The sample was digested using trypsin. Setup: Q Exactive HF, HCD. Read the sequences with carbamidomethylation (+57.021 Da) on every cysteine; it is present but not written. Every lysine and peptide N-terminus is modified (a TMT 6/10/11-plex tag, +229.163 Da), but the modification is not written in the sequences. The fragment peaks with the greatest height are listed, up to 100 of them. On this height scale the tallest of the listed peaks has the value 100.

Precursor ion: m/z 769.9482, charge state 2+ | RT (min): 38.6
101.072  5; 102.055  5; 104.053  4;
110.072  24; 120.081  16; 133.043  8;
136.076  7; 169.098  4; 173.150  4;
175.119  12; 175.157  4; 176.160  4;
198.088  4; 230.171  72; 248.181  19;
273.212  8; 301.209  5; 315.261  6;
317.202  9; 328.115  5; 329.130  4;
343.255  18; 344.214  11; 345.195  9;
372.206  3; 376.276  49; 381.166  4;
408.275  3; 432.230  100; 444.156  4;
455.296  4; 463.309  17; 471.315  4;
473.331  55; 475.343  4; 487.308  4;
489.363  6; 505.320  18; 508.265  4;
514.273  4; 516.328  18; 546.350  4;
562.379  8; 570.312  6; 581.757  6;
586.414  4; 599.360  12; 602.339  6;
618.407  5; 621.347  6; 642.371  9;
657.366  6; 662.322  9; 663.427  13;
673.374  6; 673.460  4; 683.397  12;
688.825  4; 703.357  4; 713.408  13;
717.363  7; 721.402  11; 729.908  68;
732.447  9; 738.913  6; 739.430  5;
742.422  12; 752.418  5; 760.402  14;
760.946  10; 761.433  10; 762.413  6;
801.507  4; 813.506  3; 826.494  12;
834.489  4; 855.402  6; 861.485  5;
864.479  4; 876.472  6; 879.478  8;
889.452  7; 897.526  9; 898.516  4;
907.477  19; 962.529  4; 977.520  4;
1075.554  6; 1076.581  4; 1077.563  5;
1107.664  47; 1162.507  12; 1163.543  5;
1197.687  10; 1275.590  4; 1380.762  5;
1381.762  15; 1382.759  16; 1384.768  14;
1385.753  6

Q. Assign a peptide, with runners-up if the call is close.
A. SDPLAYTVSK
How sure: confident
Alternatives: none found

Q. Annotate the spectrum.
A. 376.276 [y1]; 463.309 [y2]; 562.379 [y3]; 663.427 [y4]; 826.494 [y5]; 897.526 [y6]; 1107.664 [y8]; 317.202 [b1]; 432.230 [b2]; 642.371 [b4]; 713.408 [b5]; 876.472 [b6]; 977.520 [b7]; 1076.581 [b8]; 760.946 [p-H2O++]; 761.433 [p-NH3++]; 136.076 [imm. Y]; 230.171 [cleaved tag]

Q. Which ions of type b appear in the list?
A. b1, b2, b4, b5, b6, b7 and b8.

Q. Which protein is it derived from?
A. Histone-lysine N-methyltransferase SMYD3 (Smyd3, Q4V8B9), residues 33 to 42.

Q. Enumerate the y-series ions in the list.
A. y1, y2, y3, y4, y5, y6 and y8.